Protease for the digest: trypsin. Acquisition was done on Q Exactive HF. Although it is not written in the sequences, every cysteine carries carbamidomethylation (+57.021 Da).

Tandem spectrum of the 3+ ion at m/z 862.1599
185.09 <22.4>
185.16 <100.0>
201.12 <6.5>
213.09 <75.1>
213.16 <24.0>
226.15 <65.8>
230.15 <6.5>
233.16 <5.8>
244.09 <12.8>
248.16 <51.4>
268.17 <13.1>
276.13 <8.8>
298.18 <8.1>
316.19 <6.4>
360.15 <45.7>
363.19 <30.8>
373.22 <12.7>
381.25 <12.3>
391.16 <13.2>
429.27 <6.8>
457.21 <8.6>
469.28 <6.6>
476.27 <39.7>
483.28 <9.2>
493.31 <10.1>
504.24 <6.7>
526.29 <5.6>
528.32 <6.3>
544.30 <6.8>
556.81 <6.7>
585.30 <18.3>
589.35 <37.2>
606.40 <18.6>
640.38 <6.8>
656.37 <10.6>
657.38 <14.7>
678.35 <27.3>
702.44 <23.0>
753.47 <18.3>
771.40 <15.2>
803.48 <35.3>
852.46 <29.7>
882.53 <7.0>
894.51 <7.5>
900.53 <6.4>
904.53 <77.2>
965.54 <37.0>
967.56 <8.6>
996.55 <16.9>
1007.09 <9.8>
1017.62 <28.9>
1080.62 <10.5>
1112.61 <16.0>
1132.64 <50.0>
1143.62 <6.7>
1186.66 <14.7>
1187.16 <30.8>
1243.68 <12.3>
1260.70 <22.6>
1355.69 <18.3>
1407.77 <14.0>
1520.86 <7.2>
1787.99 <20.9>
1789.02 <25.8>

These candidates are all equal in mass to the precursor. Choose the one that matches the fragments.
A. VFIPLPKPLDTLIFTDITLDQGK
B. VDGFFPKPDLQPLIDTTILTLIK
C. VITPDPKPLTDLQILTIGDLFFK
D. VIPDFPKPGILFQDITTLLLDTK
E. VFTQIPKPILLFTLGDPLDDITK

D
b and y ion matches: 0 for A, 1 for B, 3 for C, 18 for D and 3 for E.

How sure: confident, 99%
Peak identities: int. PD-CO = 185.09, a2 = 185.16, int. PD = 213.09, b2 = 213.16, int. PK = 226.15, y2-H2O = 230.15, int. QD = 244.09, y2 = 248.16, int. PGI = 268.17, int. FQ = 276.13, int. ITT-H2O = 298.18, int. ITT = 316.19, int. PDF = 360.15, y3 = 363.19, int. FPK = 373.22, int. PGIL = 381.25, int. FQD = 391.16, int. ITTL = 429.27, int. PDFP = 457.21, y4 = 476.27, int. PKPGI = 493.31, int. LFQD = 504.24, int. PGILF = 528.32, int. PDFPK = 585.30, y5 = 589.35, int. PKPGIL = 606.40, int. PGILFQ = 656.37, y6 = 702.44, y7 = 803.48, b8 = 894.51, y8 = 904.53, y18(2+) = 1007.09, y9 = 1017.62, y19(2+) = 1080.62, y10 = 1132.64, y21(2+) = 1186.66, y21(2+) M+1 = 1187.16, y11-NH3 = 1243.68, y11 = 1260.70, y12 = 1407.77, y13 = 1520.86, y16 = 1787.99